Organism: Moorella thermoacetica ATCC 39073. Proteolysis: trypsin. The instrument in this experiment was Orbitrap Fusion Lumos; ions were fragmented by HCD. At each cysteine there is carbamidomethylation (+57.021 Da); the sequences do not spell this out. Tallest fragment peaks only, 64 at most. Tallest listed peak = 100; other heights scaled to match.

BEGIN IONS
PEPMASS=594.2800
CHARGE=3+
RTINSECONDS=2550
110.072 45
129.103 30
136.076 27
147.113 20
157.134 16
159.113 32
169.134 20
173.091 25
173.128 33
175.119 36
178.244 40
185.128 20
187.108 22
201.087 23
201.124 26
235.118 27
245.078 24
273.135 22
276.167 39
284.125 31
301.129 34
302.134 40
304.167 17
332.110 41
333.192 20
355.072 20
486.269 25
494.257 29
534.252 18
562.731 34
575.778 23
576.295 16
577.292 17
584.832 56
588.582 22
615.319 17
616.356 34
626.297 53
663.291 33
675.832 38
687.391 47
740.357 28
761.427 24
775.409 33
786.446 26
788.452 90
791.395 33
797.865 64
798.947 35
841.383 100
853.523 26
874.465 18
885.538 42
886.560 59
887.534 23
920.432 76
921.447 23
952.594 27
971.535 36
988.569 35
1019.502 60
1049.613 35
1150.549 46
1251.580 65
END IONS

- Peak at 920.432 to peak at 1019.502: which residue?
  The residue mass of valine (V) is 99.068, which matches the gap of 99.070.

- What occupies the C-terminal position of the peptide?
  It is arginine (R).

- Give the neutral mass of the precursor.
  The m/z less the proton mass (1.00728), all multiplied by 3, is 1779.818 Da.

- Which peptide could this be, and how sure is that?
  {"VSDEVTMVEKEEETR": "99%"}

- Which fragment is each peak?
  a2 159.113; y1 175.119; b2 187.108; y2 276.167; b3-18 284.125; b3 302.134; int(SDE) 332.110; y4 534.252; y9^2+ 575.778; y10^2+ 626.297; y5 663.291; y11^2+ 675.832; y12^2+ 740.357; y6 791.395; y13^2+ 797.865; y14^2+ 841.383; y7 920.432; y8 1019.502; y9 1150.549; y10 1251.580

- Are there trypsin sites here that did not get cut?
  1 missed: after K10.